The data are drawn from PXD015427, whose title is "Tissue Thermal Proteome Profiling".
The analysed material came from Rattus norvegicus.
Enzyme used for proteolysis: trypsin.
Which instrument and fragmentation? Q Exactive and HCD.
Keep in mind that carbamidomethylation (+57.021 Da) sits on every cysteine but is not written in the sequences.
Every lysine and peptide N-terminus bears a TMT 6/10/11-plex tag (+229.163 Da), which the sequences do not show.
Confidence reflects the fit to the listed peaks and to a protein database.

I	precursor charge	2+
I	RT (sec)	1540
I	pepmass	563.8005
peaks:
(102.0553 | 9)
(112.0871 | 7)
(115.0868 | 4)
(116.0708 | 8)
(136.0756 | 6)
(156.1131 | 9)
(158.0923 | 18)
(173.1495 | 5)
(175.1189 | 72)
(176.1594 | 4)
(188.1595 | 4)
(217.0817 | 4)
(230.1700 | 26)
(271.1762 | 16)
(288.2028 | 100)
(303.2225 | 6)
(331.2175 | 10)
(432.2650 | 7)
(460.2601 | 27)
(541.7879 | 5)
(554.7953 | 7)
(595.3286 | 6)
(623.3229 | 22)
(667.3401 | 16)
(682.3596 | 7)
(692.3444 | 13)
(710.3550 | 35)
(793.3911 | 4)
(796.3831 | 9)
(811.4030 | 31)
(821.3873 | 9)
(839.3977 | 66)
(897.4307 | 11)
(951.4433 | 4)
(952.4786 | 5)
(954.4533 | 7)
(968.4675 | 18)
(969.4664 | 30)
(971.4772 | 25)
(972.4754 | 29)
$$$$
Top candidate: TEYSEIR
Chance of being right: 0.99
Intensity explained: 76%
Observed mass: 1125.586 Da
Order not shown by the fragments: none
Assigned peaks: imm(E) at 102.0553; imm(R-17) at 112.0871; imm(Y) at 136.0756; y1-17 at 158.0923; y1 at 175.1189; int SE at 217.0817; cleaved tag at 230.1700; y2-17 at 271.1762; y2 at 288.2028; a1 at 303.2225; b1 at 331.2175; a2 at 432.2650; b2 at 460.2601; precursor-18^2+ at 554.7953; a3 at 595.3286; b3 at 623.3229; y5 at 667.3401; a4 at 682.3596; b4-18 at 692.3444; b4 at 710.3550; y6 at 796.3831; a5 at 811.4030; b5-18 at 821.3873; b5 at 839.3977; b6 at 952.4786